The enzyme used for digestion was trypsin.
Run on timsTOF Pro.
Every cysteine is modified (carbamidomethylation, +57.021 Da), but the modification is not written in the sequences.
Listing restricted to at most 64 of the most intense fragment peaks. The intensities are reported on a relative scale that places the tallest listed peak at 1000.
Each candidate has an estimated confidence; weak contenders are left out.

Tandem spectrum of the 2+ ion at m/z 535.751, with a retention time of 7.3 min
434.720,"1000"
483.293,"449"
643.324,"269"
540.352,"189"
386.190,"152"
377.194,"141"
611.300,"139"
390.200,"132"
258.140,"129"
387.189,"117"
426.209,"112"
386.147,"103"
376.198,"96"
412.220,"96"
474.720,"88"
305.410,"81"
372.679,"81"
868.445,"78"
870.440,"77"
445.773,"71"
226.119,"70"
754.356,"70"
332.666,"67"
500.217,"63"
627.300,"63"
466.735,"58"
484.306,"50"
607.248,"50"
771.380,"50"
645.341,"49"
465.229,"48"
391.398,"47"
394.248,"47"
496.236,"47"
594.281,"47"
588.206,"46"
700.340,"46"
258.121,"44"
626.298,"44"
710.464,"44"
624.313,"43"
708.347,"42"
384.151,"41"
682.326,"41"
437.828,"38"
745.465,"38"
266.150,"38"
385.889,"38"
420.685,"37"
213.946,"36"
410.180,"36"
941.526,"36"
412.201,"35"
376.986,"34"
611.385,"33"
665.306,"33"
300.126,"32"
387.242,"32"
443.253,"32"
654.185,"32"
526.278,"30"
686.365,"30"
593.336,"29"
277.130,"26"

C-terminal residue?
It is alanine (A).

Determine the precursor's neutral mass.
From (m/z − 1.00728) × 2 we get 1069.487 Da.

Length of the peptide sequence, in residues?
Residues: 10.

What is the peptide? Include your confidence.
SDPQCPKPAA
Chance of being right: 99%
Alternatives: none close

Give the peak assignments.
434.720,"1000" y8^2
483.293,"449" y5
643.324,"269" y6
540.352,"189" unknown
386.190,"152" y7^2
377.194,"141" unknown
611.300,"139" internal-PQCPK
390.200,"132" unknown
258.140,"129" y3
387.189,"117" unknown
426.209,"112" y8-NH3^2
386.147,"103" internal-PQC
376.198,"96" unknown
412.220,"96" unknown
474.720,"88" unknown
305.410,"81" unknown
372.679,"81" unknown
868.445,"78" y8
870.440,"77" unknown
445.773,"71" unknown
226.119,"70" internal-PQ
754.356,"70" y7-NH3
332.666,"67" unknown
500.217,"63" unknown
627.300,"63" unknown
466.735,"58" unknown
484.306,"50" unknown
607.248,"50" unknown
771.380,"50" y7
645.341,"49" unknown
465.229,"48" unknown
391.398,"47" unknown
394.248,"47" unknown
496.236,"47" unknown
594.281,"47" unknown
588.206,"46" b5
700.340,"46" unknown
258.121,"44" unknown
626.298,"44" y6-NH3
710.464,"44" unknown
624.313,"43" unknown
708.347,"42" internal-PQCPKP
384.151,"41" unknown
682.326,"41" unknown
437.828,"38" unknown
745.465,"38" unknown
266.150,"38" unknown
385.889,"38" unknown
420.685,"37" unknown
213.946,"36" unknown
410.180,"36" unknown
941.526,"36" unknown
412.201,"35" unknown
376.986,"34" unknown
611.385,"33" unknown
665.306,"33" unknown
300.126,"32" unknown
387.242,"32" unknown
443.253,"32" unknown
654.185,"32" unknown
526.278,"30" unknown
686.365,"30" unknown
593.336,"29" unknown
277.130,"26" unknown

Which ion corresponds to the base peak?
The ion observed at m/z 434.720 is y8^2. It represents the last 8 residues (PQCPKPAA), charge 2+.

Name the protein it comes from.
Complement C3 (JEQ12_016412, A0A836AC75), residues 631 to 640 (not unique: other genes encoding it, 1).